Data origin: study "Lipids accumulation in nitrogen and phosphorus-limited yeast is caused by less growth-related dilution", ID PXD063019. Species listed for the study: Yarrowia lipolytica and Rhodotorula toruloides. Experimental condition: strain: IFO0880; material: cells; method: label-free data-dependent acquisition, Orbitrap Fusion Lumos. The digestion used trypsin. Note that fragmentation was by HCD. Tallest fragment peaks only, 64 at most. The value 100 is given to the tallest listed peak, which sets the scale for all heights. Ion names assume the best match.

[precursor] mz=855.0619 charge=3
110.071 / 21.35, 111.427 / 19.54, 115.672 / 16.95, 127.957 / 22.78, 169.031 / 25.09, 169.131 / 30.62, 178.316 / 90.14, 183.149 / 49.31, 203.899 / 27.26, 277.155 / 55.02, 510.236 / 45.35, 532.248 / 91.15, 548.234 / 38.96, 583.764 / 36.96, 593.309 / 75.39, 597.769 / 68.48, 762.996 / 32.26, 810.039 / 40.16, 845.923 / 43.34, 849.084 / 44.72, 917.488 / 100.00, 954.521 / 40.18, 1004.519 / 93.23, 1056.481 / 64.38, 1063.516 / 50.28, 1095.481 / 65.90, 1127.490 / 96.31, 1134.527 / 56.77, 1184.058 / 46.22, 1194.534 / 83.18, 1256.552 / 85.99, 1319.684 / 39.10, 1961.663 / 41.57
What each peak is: 593.31 -> y4, 1056.48 -> y8, 1256.55 -> y10, 1063.52 -> b10, 532.25 -> b10^2, 1194.53 -> b11, 597.77 -> b11^2, 1127.49 -> b20^2, 169.13 -> a2, 110.07 -> H immonium
Rank 1: VPISGWHGDNMIEATTNM[Oxidation]PWYK
Reliability: 0.90
Molecular formula: C115H167N29O34S2 | Precursor error: -1.3 ppm | Observed mass: 2562.164 Da | Specificity: one end was not made by the enzyme